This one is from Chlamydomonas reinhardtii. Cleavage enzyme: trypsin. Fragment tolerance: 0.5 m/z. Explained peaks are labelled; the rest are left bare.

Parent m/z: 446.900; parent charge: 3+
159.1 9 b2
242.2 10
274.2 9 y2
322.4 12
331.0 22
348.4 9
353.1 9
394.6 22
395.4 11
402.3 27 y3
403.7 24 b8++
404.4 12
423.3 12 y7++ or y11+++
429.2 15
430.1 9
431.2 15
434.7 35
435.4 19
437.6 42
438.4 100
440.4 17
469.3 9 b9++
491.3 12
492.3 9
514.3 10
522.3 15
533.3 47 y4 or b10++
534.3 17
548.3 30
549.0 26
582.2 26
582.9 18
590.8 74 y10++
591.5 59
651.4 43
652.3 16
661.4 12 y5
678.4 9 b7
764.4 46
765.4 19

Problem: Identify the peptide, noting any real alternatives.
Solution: ASPHTLAQMQVR
Certainty: secure, 99%

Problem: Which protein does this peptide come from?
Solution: EGF-like domain-containing protein (CHLRE_10g430100v5, A0A2K3D9T2), residues 448 to 459.